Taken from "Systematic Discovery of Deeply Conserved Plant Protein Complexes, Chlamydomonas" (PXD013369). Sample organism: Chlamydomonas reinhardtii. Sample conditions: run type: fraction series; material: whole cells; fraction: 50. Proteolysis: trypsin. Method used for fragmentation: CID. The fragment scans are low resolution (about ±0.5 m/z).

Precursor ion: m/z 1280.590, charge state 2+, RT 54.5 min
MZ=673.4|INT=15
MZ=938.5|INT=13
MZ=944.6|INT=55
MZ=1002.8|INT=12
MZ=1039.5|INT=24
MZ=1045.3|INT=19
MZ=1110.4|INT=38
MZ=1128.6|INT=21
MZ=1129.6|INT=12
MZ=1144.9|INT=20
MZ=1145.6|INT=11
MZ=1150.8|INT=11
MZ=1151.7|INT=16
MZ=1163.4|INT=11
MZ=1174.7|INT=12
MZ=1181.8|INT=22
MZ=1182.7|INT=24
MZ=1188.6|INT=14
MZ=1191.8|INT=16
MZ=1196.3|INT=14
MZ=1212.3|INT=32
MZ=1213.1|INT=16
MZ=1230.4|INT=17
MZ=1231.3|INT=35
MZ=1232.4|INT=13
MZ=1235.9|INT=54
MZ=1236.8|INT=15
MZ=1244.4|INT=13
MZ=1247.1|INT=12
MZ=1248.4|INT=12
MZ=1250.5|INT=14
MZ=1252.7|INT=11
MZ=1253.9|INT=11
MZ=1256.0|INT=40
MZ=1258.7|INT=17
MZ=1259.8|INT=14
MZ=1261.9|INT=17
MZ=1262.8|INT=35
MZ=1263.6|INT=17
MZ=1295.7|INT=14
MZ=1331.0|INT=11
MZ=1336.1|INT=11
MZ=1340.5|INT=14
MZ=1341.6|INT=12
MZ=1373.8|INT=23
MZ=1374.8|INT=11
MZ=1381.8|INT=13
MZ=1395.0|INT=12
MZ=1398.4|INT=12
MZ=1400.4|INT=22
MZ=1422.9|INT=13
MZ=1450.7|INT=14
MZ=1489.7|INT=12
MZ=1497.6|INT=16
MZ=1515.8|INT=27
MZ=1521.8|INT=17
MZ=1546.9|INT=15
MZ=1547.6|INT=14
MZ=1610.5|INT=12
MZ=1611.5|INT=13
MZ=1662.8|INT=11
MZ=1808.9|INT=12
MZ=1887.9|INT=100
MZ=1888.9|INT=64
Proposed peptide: VLEMAEPQM[Oxidation]GYNAATGEFVDMIK
Confidence: near certain
Competing matches: none found
Chemical formula: C111H174N26O37S3
Calculated monoisotopic mass: 2559.1695 Da
Share of listed intensity explained: 40%
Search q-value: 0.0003
Observed mass: 2559.165 Da
Residues whose order the peaks leave open: E3-E6, P7-Q8, G10-Y11, G16-E17, F18-K23
Ion assignments:
y8: 938.5
y9: 1039.5
y10: 1110.4
y11: 1181.8
y12: 1295.7
y14: 1515.8
y15: 1662.8
y17: 1887.9
y17++: 944.6
y21++: 1174.7
y22++: 1231.3
b6: 673.4
b9: 1045.3
b13: 1450.7
b14: 1521.8
b17: 1808.9
y14-H2O: 1497.6
y17 iso1: 1888.9